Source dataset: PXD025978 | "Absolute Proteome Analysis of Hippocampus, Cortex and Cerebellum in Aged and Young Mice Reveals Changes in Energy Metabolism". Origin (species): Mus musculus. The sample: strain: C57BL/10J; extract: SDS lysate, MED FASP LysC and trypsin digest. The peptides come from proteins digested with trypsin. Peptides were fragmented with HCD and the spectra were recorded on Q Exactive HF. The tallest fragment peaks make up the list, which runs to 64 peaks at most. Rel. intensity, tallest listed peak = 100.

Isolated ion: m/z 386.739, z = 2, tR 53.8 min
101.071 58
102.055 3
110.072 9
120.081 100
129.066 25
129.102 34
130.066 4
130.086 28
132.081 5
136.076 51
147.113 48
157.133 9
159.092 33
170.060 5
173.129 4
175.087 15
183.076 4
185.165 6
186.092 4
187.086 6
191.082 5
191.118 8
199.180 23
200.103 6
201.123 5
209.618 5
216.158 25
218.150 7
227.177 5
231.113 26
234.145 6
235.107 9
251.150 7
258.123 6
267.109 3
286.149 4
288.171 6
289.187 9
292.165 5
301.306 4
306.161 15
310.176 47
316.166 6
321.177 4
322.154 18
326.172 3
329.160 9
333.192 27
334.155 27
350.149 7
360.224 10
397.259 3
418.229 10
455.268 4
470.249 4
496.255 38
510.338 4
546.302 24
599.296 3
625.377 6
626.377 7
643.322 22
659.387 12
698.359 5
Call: ILWAAAK
Confidence: secure, 99%
Elemental formula: C38H61N9O8; Monoisotopic mass: 771.4643 Da; Explained intensity: 26%; Backbone bonds with an ion: 6 of 6; Source protein: Phosphatidylinositol 4-kinase alpha (Pi4ka, E9Q3L2); Residues: 1676-1682; Observed mass: 771.463 Da; Peptide ends: one end was not made by the enzyme; Order not fixed by the main ion series: none
Assigned peaks: 147.11 -> y1, 218.15 -> y2, 289.19 -> y3, 360.22 -> y4, 546.30 -> y5, 659.39 -> y6, 227.18 -> b2, 129.10 -> y1-H2O, 130.09 -> y1-NH3, 201.12 -> y2-NH3, 199.18 -> a2, 329.16 -> internal WAA, 159.09 -> W immonium